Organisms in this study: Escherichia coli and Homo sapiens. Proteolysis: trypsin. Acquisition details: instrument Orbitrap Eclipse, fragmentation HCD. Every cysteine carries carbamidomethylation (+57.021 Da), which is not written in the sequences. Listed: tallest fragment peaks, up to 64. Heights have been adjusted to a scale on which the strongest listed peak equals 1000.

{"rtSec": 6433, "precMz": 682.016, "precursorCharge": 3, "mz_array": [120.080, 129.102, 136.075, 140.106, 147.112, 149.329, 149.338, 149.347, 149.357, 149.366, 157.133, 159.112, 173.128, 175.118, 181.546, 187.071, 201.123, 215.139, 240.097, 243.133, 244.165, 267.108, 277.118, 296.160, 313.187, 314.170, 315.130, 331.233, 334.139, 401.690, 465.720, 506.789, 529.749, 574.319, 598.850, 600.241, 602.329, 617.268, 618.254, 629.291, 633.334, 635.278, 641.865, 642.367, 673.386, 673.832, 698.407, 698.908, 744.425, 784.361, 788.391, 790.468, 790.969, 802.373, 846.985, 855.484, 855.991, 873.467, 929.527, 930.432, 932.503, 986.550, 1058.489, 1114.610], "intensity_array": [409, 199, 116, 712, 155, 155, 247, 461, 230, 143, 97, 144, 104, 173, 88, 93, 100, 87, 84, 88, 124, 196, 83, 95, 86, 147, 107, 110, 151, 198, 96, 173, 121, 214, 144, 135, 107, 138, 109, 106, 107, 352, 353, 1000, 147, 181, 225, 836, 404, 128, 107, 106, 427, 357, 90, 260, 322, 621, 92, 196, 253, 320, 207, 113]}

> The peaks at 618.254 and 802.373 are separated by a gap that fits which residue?
They sit 184.119 apart, and that matches lysine (K) with propionylation (residue mass 184.121).

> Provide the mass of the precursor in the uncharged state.
First m/z − 1.00728, then × 3: 2043.026 Da.

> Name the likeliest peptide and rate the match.
EHTSYK(prop)QQLEAVNEAIK 0.90

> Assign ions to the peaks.
y1-H2O (129.102); imm Y (136.075); y1 (147.112); b2 (267.108); LEA-H2O internal (296.160); LEA internal (314.170); NEA internal (315.130); y3 (331.233); b6++ (401.690); b7++ (465.720); b8++ (529.749); y5 (574.319); b5-H2O (600.241); b5 (618.254); y6 (673.386); y7 (744.425); b6-H2O (784.361); b6 (802.373); y8 (873.467); b7 (930.432); y9 (986.550); b8 (1058.489); y10 (1114.610)

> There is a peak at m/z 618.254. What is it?
m/z 618.254 corresponds to b5, i.e. the first 5 residues (EHTSY), charge 1+.

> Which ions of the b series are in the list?
b2, b5, b6, b7 and b8.

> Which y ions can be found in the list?
y1, y3, y5, y6, y7, y8, y9 and y10.

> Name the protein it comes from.
Structural maintenance of chromosomes protein 2 (SMC2, O95347, Homo sapiens), residues 832 to 848.